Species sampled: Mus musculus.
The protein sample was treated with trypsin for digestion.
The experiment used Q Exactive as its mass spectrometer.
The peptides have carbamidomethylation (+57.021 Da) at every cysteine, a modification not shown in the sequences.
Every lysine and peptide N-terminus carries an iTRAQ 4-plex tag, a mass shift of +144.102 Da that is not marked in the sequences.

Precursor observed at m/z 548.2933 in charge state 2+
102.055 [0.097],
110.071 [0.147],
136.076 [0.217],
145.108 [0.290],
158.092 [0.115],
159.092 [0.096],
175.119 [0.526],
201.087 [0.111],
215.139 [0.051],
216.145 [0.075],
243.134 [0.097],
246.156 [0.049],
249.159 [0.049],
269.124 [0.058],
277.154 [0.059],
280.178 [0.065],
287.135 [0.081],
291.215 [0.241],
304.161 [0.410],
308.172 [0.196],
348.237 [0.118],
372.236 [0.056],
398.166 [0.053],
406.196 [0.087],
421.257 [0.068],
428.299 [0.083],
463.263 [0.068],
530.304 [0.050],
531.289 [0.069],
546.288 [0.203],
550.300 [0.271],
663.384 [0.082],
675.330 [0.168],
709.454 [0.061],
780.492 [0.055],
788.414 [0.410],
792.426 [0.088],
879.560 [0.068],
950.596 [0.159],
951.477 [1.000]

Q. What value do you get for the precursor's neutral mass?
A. 1094.572 Da, i.e. (m/z − 1.00728) × 2.

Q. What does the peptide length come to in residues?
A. 7 residues in total.

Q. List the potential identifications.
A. YLELEER 99%

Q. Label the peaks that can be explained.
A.
175.12,y1
304.16,y2
546.29,y4
675.33,y5
788.41,y6
308.17,b1
421.26,b2
550.30,b3
663.38,b4
792.43,b5
158.09,y1-NH3
287.14,y2-NH3
280.18,a1
215.14,int(LE-CO)
243.13,int(LE)
102.06,Imm-E
136.08,Imm-Y
145.11,whole tag

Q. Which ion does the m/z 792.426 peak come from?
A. m/z 792.426 is labelled b5, which refers to the first 5 residues (YLELE), charge 1+.